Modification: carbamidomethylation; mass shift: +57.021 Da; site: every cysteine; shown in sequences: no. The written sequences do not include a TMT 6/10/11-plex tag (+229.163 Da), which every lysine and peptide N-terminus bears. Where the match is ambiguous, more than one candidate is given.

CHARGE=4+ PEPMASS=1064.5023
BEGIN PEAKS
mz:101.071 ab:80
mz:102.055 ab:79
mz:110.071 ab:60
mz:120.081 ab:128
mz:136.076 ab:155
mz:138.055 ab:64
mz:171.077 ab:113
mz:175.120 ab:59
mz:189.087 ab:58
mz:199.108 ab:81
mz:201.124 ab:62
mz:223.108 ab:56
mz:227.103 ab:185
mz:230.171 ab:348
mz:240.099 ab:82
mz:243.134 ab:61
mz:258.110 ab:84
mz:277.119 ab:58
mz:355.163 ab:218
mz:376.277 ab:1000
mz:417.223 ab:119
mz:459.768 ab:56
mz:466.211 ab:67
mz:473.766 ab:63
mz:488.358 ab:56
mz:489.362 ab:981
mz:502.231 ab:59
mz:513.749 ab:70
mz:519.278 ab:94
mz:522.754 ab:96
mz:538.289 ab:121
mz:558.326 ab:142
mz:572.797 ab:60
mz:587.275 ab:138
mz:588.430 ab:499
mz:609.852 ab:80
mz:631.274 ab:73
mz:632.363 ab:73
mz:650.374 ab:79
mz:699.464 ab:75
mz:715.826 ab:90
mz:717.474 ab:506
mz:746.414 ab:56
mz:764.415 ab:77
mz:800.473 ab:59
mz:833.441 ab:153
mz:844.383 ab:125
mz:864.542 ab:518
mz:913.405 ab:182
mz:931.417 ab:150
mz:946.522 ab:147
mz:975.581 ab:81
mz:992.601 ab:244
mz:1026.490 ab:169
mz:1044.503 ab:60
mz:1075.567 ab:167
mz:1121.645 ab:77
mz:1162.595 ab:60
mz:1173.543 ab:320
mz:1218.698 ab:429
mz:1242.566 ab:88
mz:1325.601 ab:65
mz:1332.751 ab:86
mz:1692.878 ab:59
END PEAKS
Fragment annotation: 101.071 = imm(Q) | 102.055 = imm(E) | 120.081 = imm(F) | 136.076 = imm(Y) | 171.077 = internal ST-H2O | 189.087 = internal ST | 199.108 = internal PE-CO | 201.124 = internal SL | 227.103 = internal PE | 230.171 = cleaved tag | 240.099 = internal EQ-H2O | 243.134 = internal LE | 258.110 = internal EQ | 277.119 = internal FE | 355.163 = internal PEQ | 376.277 = y1 | 489.362 = y2 | 502.231 = internal PEQF | 519.278 = b3-H3PO4 | 588.430 = y3 | 609.852 = y8++ | 631.274 = internal PEQFE | 632.363 = b4-H3PO4 | 699.464 = y4-H2O | 717.474 = y4 | 833.441 = b6-H3PO4 | 844.383 = b5 | 864.542 = y5 | 913.405 = b6-H2O | 931.417 = b6 | 946.522 = b7-H3PO4 | 975.581 = y6-NH3 | 992.601 = y6 | 1026.490 = b7-H2O | 1044.503 = b7 | 1075.567 = b8-H3PO4 | 1121.645 = y7 | 1162.595 = b9-H3PO4 | 1173.543 = b8 | 1218.698 = y8 | 1242.566 = b9-H2O | 1332.751 = y9 | 1692.878 = y13
Best hit: YGS(+79.97)LNSLESTSSSGIGSYSTQM(+15.99)SGTDNPEQFEVLK
Confidence: confident
Modifications: phosphorylation on S3 and oxidation on M22 | Elemental formula: C172[13C]8H283N42[15N]2O70PS | Error: +4.6 ppm

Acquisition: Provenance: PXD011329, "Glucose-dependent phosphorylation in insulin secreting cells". Sample: Rattus norvegicus. Experimental condition: strain: INS-1E; material: cell lysate; medium: Krebs-Ringer bicarbonate HEPES buffer; extract: TiO2 phosphopeptide-enriched; multiplexed conditions: high glucose 16.7 mM and low glucose 2.5 mM at 5, 30 and 60 min. Digest: trypsin. The spectra were recorded on LTQ Orbitrap Elite.